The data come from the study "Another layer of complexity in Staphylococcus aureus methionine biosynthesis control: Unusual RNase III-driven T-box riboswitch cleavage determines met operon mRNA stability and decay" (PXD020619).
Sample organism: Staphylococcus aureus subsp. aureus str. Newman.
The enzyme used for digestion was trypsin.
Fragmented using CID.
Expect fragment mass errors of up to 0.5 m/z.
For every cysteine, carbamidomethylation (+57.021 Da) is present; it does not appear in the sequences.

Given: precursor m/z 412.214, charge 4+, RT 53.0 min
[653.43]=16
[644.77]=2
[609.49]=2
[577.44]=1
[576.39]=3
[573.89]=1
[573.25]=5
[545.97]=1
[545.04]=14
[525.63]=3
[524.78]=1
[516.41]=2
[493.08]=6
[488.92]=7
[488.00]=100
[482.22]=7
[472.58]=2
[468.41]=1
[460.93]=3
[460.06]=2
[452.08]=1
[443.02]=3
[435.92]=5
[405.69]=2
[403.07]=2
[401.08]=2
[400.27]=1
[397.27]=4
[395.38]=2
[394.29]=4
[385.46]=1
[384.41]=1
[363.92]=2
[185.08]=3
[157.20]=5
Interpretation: AIGVCNFNVHHLEK[Label:13C(6)15N(2)] (low); else AIGVCNFNVHHIEK[Label:13C(6)15N(2)] (low)
Peak assignments, assuming the first:
[653.43]=16 = y10++ or y5-H2O+
[644.77]=2 = unknown
[609.49]=2 = unknown
[577.44]=1 = unknown
[576.39]=3 = unknown
[573.89]=1 = unknown
[573.25]=5 = y9++
[545.97]=1 = unknown
[545.04]=14 = unknown
[525.63]=3 = unknown
[524.78]=1 = unknown
[516.41]=2 = unknown
[493.08]=6 = unknown
[488.92]=7 = unknown
[488.00]=100 = y12+++ or b9++
[482.22]=7 = unknown
[472.58]=2 = unknown
[468.41]=1 = unknown
[460.93]=3 = unknown
[460.06]=2 = unknown
[452.08]=1 = unknown
[443.02]=3 = y7++
[435.92]=5 = unknown
[405.69]=2 = unknown
[403.07]=2 = unknown
[401.08]=2 = unknown
[400.27]=1 = unknown
[397.27]=4 = y3+
[395.38]=2 = unknown
[394.29]=4 = unknown
[385.46]=1 = unknown
[384.41]=1 = unknown
[363.92]=2 = unknown
[185.08]=3 = b2+
[157.20]=5 = a2+